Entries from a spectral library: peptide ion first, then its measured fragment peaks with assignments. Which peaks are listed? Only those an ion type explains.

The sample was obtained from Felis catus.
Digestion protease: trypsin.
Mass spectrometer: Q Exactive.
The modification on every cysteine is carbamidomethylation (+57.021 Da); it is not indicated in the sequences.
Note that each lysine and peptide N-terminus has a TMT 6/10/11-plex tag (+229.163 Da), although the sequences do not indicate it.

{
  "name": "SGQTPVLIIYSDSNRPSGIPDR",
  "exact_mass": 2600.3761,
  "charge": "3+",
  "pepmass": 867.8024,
  "mass": [112.087, 136.076, 158.093, 175.119, 230.170, 273.122, 310.213, 317.202, 370.171, 374.222, 387.200, 474.285, 502.284, 549.787, 575.333, 603.331, 741.388, 771.454, 799.454, 861.792, 912.537, 1000.023, 1025.607, 1214.149],
  "rel_int": [6, 15, 8, 100, 77, 5, 11, 10, 12, 12, 17, 10, 26, 37, 10, 27, 20, 5, 25, 20, 22, 11, 14, 21],
  "ion": ["immonium R-NH3", "immonium Y", "y1-NH3", "y1", "intact tag", "y2-NH3", "PVL internal", "b1", "y3-NH3", "b2", "y3", "a3", "b3", "y10++", "a4", "b4", "y7", "a6", "b6", "precursor-H2O+++", "b7", "y18++", "b8", "b21++"]
}
Match probability: 99%

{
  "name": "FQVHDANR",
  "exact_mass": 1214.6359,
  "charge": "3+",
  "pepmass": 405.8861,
  "mass": [101.071, 110.072, 112.087, 120.081, 158.093, 159.077, 175.119, 187.071, 230.170, 253.093, 272.136, 289.162, 306.646, 324.131, 343.172, 349.245, 360.199, 371.218, 377.239, 411.700, 428.730, 438.173, 458.200, 475.227, 477.302, 505.298, 576.371, 587.341, 595.257, 604.366, 612.286, 711.352],
  "rel_int": [4, 100, 4, 8, 4, 3, 16, 3, 14, 7, 7, 3, 9, 1, 2, 6, 25, 2, 25, 1, 5, 1, 4, 31, 8, 42, 8, 1, 2, 13, 13, 2],
  "ion": ["immonium Q", "immonium H", "immonium R-NH3", "immonium F", "y1-NH3", "DA-CO internal", "y1", "DA internal", "intact tag", "HD internal", "y2-NH3", "y2", "y5++", "HDA internal", "y3-NH3", "a1", "y3", "b4++", "b1", "y7-NH3++", "b5++", "HDAN internal", "y4-NH3", "y4", "a2", "b2", "a3", "b3-NH3", "y5-NH3", "b3", "y5", "y6"]
}
Match probability: 99%

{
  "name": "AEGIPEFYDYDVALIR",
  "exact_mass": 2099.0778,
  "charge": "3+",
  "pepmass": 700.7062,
  "mass": [120.081, 136.076, 158.093, 175.119, 230.170, 374.173, 401.289, 430.251, 472.323, 487.272, 571.395, 572.359, 600.356, 798.460, 826.453, 849.485, 964.510, 973.530, 1127.577, 1274.637],
  "rel_int": [100, 75, 9, 42, 99, 8, 8, 15, 11, 55, 28, 37, 77, 7, 36, 23, 22, 9, 14, 9],
  "ion": ["immonium F", "immonium Y", "y1-NH3", "y1", "intact tag", "PEF internal", "y3", "b2", "y4", "b3", "y5", "a4", "b4", "a6", "b6", "y7", "y8", "b7", "y9", "y10"]
}
Match probability: 90%